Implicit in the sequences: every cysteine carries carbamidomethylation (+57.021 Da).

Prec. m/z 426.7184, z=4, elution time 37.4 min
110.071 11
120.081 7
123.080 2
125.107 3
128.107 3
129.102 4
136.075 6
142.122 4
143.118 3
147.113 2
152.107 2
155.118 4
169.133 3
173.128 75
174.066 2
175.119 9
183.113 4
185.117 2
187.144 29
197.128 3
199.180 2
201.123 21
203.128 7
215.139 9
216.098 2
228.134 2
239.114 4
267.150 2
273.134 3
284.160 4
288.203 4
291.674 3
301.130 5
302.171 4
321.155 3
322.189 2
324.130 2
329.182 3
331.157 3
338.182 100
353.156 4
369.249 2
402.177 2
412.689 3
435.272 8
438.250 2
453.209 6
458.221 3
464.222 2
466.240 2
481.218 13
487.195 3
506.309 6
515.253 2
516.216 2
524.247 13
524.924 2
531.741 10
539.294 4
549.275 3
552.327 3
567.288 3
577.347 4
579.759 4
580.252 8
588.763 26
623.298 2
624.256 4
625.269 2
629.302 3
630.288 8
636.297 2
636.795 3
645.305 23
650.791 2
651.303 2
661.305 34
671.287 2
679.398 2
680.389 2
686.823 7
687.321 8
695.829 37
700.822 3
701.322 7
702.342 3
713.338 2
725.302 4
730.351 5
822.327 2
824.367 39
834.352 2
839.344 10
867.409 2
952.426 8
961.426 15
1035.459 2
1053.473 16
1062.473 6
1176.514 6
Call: LSLTLNTHYHADYR - confident, 99%
Modifications: none; Molecular formula: C76H114N22O23; Error: +1.0 ppm; Cleavages seen: 12 of 13; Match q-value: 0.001; Organism: Saccharomyces cerevisiae
Matched peaks: 110.071 [Imm-H] | 136.075 [Imm-Y] | 173.128 [a2] | 175.119 [y1] | 183.113 [b2-18] | 187.144 [int(LT-28)] | 197.128 [int(LT-18)] | 201.123 [b2] | 215.139 [int(LT)] | 216.098 [int(NT)] | 228.134 [int(LN)] | 239.114 [int(TH)] | 273.134 [int(HY-28)] | 284.160 [int(SLT-18)] | 301.130 [int(HY)] | 302.171 [int(SLT)] | 321.155 [y2-17] | 324.130 [int(HAD)] | 329.182 [int(TLN)] | 331.157 [y5^2] | 338.182 [y2] | 353.156 [int(NTH)] | 402.177 [int(THY)] | 412.689 [y6^2] | 453.209 [y3] | 464.222 [y11^3] | 466.240 [int(LNTH)] | 481.218 [y7^2] | 487.195 [int(YHAD)] | 524.247 [y4] | 531.741 [y8^2] | 579.759 [y9-18^2] | 580.252 [y9-17^2] | 588.763 [y9^2] | 636.297 [y10-18^2] | 636.795 [y10-17^2] | 645.305 [y10^2] | 661.305 [y5] | 686.823 [y11-18^2] | 687.321 [y11-17^2] | 695.829 [y11^2] | 824.367 [y6] | 961.426 [y7] | 1062.473 [y8] | 1176.514 [y9]

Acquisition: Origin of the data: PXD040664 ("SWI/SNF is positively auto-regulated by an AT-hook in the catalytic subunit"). The sample under study is from Saccharomyces cerevisiae. Sample details: material: purified SWI/SNF complex bound to nucleosomes; treatment: BS3 crosslinking; dose: 115 uM BS3; time: 2 h crosslinking. Digestion protease: trypsin. Fragmentation by HCD; spectra measured on LTQ Orbitrap Elite.